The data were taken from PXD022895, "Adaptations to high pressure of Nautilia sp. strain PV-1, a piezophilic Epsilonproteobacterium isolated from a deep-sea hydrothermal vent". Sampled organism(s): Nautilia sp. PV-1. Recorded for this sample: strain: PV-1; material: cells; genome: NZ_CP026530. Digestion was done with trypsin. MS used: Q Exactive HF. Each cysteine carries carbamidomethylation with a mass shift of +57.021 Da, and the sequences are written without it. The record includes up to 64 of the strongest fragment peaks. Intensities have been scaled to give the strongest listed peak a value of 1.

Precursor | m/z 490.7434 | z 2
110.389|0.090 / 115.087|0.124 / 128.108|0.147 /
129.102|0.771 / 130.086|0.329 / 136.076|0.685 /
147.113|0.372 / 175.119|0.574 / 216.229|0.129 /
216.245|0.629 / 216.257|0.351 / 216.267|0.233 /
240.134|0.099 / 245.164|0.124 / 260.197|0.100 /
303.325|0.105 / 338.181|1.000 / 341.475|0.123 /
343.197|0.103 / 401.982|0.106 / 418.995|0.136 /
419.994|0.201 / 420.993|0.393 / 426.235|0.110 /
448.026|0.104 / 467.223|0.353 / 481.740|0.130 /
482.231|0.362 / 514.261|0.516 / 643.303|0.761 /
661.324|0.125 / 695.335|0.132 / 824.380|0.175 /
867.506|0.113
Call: RELDEYR
Assignment confidence: almost certain, 98%
Could also be: -
Mods: none
Elemental formula: C41H65N13O15
Calculated monoisotopic mass: 979.4723 Da
Mass error: -0.1 ppm
Cleavages seen: 5 of 6
Residues whose order the peaks leave open: L3-D4
Identified fragments: y(2) = 338.181, b(5) = 643.303, imm(Y) = 136.076, y(1) = 175.119, b(4) = 514.261, precursor-NH3^2 = 482.231, y(3) = 467.223, y(6) = 824.380, y(5) = 695.335, precursor-H2O^2 = 481.740